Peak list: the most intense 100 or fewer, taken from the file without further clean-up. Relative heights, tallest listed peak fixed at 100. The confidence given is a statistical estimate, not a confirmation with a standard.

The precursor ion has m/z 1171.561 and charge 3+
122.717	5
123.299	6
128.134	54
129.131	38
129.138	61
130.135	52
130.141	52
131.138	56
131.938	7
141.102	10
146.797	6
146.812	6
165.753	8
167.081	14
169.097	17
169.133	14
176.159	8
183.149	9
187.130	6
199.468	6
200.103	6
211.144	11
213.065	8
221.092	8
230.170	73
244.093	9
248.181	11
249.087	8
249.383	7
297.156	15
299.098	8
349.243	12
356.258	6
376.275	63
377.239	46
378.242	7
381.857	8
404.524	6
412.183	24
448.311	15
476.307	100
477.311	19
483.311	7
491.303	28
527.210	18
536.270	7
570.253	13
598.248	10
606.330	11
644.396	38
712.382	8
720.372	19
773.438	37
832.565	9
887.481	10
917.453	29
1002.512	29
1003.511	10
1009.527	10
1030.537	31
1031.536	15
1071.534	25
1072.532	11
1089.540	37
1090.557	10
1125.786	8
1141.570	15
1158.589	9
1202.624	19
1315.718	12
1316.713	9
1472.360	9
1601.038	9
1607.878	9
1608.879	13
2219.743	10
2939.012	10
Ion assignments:
reporter 128.134
reporter 129.131
reporter 129.138
reporter 130.135
reporter 130.141
reporter 131.138
internal-PA-CO 141.102
internal-PA 169.097
internal-AQ 200.103
intact tag 230.170
internal-EN 244.093
internal-PAQ 297.156
a1 349.243
y1 376.275
b1 377.239
b1 M+1 378.242
internal-PAEN 412.183
a2 448.311
b2 476.307
b2 M+1 477.311
y2 491.303
internal-PAEND 527.210
internal-PAQDGE 598.248
y3 606.330
b4 644.396
y4 720.372
b5 773.438
b6 887.481
y6-H3PO4 917.453
b7 1002.512
b7 M+1 1003.511
y7-H3PO4 1030.537
y7-H3PO4 M+1 1031.536
b8-H2O 1071.534
b8-H2O M+1 1072.532
b8 1089.540
y8-H3PO4 1158.589
b9 1202.624
b10 1315.718
b10 M+1 1316.713
Suggested sequence: [+229.1629]-FVPAENDSILMNPAQDGEVQLS[+79.9663]QNDDK[+229.1629]
Chance of being right: 99%
Also possible: none
Molecular formula: C141[13C]8H237N36[15N]2O55PS; Bond coverage: 13 of 26; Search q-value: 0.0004; Source protein: TP53-binding protein 1 (TP53BP1, Q12888); Location: 559-585; Organism: Homo sapiens; Measured neutral mass: 3511.661 Da

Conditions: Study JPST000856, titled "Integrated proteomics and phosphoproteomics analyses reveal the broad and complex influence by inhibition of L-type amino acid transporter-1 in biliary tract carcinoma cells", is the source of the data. Sampled organism(s): Homo sapiens. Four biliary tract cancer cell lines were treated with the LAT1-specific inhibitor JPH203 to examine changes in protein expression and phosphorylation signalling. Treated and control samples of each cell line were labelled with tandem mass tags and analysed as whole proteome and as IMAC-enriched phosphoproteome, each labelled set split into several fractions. Sample details: strain: KKU-100; material: biliary tract cancer cells; extract: IMAC phosphopeptide enrichment. The digest was prepared with trypsin. The measurements were made on Q Exactive.